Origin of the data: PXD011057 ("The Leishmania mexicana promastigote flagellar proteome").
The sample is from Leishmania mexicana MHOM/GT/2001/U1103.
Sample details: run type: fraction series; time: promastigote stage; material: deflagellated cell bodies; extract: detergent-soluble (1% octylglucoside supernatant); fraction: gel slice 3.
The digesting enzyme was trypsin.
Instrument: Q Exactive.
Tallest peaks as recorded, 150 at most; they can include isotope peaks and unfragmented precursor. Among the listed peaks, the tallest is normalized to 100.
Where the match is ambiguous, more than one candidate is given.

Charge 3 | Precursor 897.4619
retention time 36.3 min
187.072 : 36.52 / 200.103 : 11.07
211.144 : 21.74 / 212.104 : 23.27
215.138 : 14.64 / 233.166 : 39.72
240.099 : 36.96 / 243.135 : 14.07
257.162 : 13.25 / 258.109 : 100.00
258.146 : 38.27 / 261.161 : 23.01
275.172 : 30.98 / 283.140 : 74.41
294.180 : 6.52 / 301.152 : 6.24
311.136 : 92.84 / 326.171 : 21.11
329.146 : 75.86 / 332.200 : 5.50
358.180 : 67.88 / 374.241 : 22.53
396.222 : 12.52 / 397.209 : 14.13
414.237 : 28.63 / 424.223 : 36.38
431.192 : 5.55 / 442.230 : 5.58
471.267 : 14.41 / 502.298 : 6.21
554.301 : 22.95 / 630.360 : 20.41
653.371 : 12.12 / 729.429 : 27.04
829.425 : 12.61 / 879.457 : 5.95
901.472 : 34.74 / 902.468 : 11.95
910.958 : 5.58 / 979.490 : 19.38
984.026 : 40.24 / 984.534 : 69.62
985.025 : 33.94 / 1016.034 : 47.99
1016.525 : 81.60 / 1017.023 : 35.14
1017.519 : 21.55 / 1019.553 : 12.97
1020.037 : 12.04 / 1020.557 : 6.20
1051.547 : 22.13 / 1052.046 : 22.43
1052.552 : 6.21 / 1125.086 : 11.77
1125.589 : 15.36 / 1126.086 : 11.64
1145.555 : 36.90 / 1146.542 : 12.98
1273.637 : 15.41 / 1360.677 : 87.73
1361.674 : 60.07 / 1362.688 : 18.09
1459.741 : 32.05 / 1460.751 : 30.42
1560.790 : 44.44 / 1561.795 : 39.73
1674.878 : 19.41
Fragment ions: b2 (187.072), int(GAA) (200.103), int(PI) (211.144), int(LT) (215.138), int(LF-CO) (233.166), b3-H2O (240.099), y2-H2O (257.162), b3 (258.109), y2-NH3 (258.146), int(LF) (261.161), y2 (275.172), a4 (301.152), b4-H2O (311.136), b4 (329.146), int(ALF) (332.200), int(PIM(ox)) (358.180), y3 (374.241), a5 (414.237), b5-H2O (424.223), b5 (442.230), int(PIM(ox)L) (471.267), y4 (502.298), y5 (630.360), y6 (729.429), b16-NH3 2+ (829.425), y8 (901.472), y8 13C (902.468), y16 2+ (910.958), y18-CH4SO 2+ (984.026), y18-CH4SO 2+ 13C (984.534), y18 2+ (1016.034), y19-CH4SO 2+ (1019.553), y19 2+ (1051.547), y19 2+ 13C (1052.046), y19 2+ 13C2 (1052.552), y20 2+ (1125.086), y20 2+ 13C (1125.589), y20 2+ 13C2 (1126.086), y10 (1145.555), y11 (1273.637), y12 (1360.677), y12 13C (1361.674), y12 13C2 (1362.688), y13 (1459.741), y13 13C (1460.751), y14 (1560.790), y14 13C (1561.795), b16 (1674.878)
Peptide call: EGAALFAPIM(ox)LTVSKEDGDVQQVQK (99%)
Elemental formula: C117H192N30O40S
Monoisotopic mass: 2689.3633 Da
Bond coverage: 19 of 24
Observed mass: 2689.364 Da
Residues the ladder does not order: E1-G2, P8-I9, M10-L11, G18-D19, Q24-K25